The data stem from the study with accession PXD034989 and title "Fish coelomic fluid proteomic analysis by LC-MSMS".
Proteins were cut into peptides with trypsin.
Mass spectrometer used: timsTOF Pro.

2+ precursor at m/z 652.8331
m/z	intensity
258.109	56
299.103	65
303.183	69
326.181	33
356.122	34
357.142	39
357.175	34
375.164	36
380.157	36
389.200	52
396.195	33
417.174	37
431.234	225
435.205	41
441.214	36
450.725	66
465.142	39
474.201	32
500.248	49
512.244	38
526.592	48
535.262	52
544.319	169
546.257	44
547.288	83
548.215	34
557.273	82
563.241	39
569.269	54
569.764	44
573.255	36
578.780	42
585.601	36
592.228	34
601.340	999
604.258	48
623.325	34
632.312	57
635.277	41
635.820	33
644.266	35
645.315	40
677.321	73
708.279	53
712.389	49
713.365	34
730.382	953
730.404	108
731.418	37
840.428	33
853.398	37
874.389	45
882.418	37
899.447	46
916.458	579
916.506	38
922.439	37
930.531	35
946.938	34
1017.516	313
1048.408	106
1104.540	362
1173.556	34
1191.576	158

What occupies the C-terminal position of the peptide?
R (arginine).

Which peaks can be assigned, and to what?
431.234 = y4+; 544.319 = y5+ +I; 601.340 = y6+ +G; 730.382 = y7+ +E; 916.458 = y8+ +W; 1017.516 = y9+ +T; 1104.540 = y10+ +S; 1191.576 = y11+ +S; 389.200 = b4+; 713.365 = y7-NH3+; 500.248 = y9-H2O++; 1173.556 = y11-H2O+; 557.273 = b5-H2O+; 375.164 = int STW; 417.174 = int TWE

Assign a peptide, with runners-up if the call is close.
LSSTWEGIQAGR (prob. 99%)